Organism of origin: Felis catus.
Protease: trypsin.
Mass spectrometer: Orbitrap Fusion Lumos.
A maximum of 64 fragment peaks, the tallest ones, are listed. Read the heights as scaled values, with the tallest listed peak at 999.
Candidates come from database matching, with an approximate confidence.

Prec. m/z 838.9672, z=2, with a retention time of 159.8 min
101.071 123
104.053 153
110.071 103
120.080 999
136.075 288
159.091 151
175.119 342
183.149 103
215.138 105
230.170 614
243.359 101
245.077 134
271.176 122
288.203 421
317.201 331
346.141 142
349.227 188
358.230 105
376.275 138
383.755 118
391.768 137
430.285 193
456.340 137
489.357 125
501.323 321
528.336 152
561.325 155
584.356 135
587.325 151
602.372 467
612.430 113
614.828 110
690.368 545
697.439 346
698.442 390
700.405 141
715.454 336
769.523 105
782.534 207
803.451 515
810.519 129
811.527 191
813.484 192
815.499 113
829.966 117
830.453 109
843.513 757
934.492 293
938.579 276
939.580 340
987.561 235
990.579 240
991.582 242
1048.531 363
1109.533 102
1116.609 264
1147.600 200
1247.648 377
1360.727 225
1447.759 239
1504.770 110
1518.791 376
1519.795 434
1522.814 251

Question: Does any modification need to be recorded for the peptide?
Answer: Yes; a TMT 6/10/11-plex tag on the N-terminus.

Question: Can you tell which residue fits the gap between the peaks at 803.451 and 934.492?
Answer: Subtraction gives 131.041, which matches the residue mass of methionine (M) (131.040).

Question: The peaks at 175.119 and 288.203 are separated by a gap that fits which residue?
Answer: That is a gap of 113.084, so it matches leucine or isoleucine (L/I) (residue mass 113.084).

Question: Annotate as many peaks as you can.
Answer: y1 +R at 175.119 | y2 +L at 288.203 | y8 at 987.561 | y9 +E at 1116.609 | y10 +M at 1247.648 | y11 +I at 1360.727 | b1 +[+229.1629]-S at 317.201 | b2 +I at 430.285 | b3 +M at 561.325 | b4 +E at 690.368 | b5 +L at 803.451 | b6 +M at 934.492 | b7 +N at 1048.531 | b8 +V at 1147.600 | y2-17 at 271.176 | precursor-18^2 at 829.966 | precursor-17^2 at 830.453 | immonium M at 104.053 | cleaved tag at 230.170

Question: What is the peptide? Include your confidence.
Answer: [+229.1629]-SIMELMNVLELR [0.99]